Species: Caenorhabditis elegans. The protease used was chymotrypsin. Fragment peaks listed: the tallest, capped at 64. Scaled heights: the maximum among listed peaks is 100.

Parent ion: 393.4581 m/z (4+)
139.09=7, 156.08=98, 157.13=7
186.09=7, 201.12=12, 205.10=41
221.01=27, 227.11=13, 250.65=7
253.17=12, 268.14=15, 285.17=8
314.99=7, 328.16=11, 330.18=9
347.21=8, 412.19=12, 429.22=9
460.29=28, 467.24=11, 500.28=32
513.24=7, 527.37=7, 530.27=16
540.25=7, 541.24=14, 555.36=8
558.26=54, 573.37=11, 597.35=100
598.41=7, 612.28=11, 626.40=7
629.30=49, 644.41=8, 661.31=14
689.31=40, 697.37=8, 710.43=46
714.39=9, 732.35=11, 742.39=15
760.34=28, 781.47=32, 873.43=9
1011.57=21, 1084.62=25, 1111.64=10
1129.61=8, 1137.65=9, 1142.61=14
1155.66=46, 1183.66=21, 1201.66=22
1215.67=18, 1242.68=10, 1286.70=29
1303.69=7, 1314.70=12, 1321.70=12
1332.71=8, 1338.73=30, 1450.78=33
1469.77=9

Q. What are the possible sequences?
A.
1. TMQRSGEAIIRTAH - firm

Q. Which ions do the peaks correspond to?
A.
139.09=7 unassigned, 156.08=98 y1, 157.13=7 unassigned
186.09=7 unassigned, 201.12=12 unassigned, 205.10=41 a2
221.01=27 unassigned, 227.11=13 y2, 250.65=7 unassigned
253.17=12 unassigned, 268.14=15 unassigned, 285.17=8 unassigned
314.99=7 unassigned, 328.16=11 y3, 330.18=9 unassigned
347.21=8 y6-NH3²⁺, 412.19=12 unassigned, 429.22=9 int QRSG
460.29=28 unassigned, 467.24=11 y4-NH3, 500.28=32 unassigned
513.24=7 unassigned, 527.37=7 unassigned, 530.27=16 unassigned
540.25=7 unassigned, 541.24=14 unassigned, 555.36=8 unassigned
558.26=54 unassigned, 573.37=11 unassigned, 597.35=100 y5
598.41=7 unassigned, 612.28=11 unassigned, 626.40=7 unassigned
629.30=49 unassigned, 644.41=8 unassigned, 661.31=14 b6
689.31=40 unassigned, 697.37=8 unassigned, 710.43=46 y6
714.39=9 unassigned, 732.35=11 unassigned, 742.39=15 unassigned
760.34=28 unassigned, 781.47=32 y7, 873.43=9 unassigned
1011.57=21 unassigned, 1084.62=25 unassigned, 1111.64=10 unassigned
1129.61=8 unassigned, 1137.65=9 unassigned, 1142.61=14 unassigned
1155.66=46 unassigned, 1183.66=21 unassigned, 1201.66=22 unassigned
1215.67=18 unassigned, 1242.68=10 unassigned, 1286.70=29 unassigned
1303.69=7 unassigned, 1314.70=12 unassigned, 1321.70=12 y12-NH3
1332.71=8 unassigned, 1338.73=30 y12, 1450.78=33 unassigned
1469.77=9 y13

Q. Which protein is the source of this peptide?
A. Glutamate dehydrogenase (gdh-1, Q23621), residues 491 to 504.

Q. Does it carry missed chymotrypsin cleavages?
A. Missed sites: 0.

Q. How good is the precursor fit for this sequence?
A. That is an error of -0.8 ppm, since the calculated m/z is 393.4584.

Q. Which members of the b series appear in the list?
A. b6.